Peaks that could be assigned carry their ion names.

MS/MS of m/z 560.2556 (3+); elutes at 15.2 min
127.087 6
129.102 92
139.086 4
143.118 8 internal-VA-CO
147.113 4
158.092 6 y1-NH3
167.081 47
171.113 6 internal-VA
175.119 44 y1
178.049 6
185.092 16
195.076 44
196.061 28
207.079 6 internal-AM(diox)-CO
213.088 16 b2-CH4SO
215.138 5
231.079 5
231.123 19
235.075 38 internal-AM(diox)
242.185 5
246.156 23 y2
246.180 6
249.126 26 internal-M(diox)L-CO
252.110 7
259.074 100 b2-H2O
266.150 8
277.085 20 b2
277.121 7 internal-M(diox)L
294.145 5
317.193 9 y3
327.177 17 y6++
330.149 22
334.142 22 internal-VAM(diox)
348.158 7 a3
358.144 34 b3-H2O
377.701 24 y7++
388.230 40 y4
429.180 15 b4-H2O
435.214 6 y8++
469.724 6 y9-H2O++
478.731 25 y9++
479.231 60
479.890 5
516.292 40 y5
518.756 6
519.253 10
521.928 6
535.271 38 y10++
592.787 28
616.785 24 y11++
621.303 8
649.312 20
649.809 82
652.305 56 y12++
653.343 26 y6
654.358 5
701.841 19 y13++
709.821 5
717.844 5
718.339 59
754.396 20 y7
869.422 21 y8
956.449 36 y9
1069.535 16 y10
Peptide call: EM(ox)VAM(diox)LSDTHQAAAR (90%)
Calculated monoisotopic mass: 1677.7451 Da
Precursor error: -0.1 ppm
Matched intensity: 56%
Source protein: Soluble lytic murein transglycosylase SdpA (sdpA, A0A0H3C7P1)
Precursor neutral mass: 1677.745 Da

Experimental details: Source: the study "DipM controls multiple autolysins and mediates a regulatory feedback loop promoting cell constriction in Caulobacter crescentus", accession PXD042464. The biological source of the sample is Caulobacter vibrioides. Sample details: strain: NA1000 derivative; material: cells; extract: anti-FLAG co-immunoprecipitation after formaldehyde crosslinking. Digestion enzyme: trypsin. Acquisition details: instrument Q Exactive Plus, fragmentation HCD.